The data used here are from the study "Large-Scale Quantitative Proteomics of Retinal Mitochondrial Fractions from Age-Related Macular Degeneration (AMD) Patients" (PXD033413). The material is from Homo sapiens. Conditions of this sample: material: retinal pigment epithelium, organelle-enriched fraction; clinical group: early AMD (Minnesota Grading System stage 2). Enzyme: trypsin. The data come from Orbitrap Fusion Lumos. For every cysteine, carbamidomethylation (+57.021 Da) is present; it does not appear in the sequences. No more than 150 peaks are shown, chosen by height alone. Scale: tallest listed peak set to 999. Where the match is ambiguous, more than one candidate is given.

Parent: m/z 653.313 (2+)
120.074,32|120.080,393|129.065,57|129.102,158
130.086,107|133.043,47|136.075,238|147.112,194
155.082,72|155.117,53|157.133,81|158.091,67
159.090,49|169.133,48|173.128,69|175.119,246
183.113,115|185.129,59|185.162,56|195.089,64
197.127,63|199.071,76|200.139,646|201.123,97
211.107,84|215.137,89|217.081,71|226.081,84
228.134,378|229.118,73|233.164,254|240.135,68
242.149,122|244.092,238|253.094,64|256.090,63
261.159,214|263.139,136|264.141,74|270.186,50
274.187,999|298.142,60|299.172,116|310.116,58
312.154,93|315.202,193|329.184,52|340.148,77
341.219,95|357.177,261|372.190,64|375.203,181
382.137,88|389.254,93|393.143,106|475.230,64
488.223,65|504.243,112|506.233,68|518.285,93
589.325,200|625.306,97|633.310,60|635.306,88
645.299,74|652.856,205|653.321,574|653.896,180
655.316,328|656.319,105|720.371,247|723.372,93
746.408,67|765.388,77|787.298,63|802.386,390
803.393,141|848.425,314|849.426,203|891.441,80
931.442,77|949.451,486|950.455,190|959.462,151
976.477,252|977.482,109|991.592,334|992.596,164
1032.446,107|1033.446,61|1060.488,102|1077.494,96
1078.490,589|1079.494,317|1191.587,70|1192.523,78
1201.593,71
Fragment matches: 175.12: y1; 274.19: y2; 655.32: y5; 802.39: y6; 949.45: y7; 475.23: y7(2+); 1078.49: y8; 1191.59: y9; 228.13: b2; 357.18: b3; 504.24: b4; 1032.45: b8; 158.09: y1-17; 372.19: y3-17; 931.44: y7-18; 1060.49: y8-18; 211.11: b2-17; 340.15: b3-17; 633.31: b5-18; 200.14: a2; 329.18: a3; 382.14: int HED; 120.08: immonium F; 656.32: y5 isotope; 803.39: y6 isotope; 950.46: y7 isotope; 1033.45: b8 isotope; 1079.49: y8 isotope
Best match: NLEFFHEDVR
ID confidence: near certain, 99%
Other contenders: -
Monoisotopic mass: 1304.6149 Da | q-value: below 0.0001 | Taxon: Homo sapiens | Order not shown by the fragments: H6-D8